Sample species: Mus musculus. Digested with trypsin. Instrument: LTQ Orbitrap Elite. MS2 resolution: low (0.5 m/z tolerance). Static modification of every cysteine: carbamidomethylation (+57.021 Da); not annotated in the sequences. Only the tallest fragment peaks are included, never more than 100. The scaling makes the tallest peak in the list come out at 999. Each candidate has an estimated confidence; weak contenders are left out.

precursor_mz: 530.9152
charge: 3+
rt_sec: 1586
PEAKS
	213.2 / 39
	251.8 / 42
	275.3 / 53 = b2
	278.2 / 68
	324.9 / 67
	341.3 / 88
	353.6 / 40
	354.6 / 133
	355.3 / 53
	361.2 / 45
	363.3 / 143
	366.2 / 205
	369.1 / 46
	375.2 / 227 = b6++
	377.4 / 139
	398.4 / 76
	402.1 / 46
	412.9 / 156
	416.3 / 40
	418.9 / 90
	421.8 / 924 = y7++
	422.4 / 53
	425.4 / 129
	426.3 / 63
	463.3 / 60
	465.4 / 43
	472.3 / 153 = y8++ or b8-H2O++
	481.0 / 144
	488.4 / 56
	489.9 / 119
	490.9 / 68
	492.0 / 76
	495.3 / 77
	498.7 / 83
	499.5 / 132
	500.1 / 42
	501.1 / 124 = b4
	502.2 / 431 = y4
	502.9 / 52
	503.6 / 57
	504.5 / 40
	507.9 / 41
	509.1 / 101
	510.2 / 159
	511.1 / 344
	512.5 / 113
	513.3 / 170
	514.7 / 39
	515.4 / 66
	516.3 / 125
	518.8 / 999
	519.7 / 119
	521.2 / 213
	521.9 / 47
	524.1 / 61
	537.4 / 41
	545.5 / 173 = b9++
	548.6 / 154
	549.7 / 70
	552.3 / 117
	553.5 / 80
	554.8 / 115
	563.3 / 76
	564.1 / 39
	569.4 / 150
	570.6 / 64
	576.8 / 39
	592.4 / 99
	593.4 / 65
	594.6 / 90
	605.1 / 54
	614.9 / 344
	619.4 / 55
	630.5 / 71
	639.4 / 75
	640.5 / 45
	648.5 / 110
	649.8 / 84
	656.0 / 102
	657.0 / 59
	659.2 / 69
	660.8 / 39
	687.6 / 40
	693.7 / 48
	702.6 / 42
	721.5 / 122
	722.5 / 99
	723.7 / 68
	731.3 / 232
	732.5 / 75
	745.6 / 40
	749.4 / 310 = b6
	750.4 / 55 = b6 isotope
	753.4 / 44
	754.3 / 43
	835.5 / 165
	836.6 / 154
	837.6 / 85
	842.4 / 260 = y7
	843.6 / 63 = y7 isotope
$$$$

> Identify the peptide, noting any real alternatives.
HHPEFTPDQPTER
Confidence: 0.99

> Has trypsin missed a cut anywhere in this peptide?
No site was missed.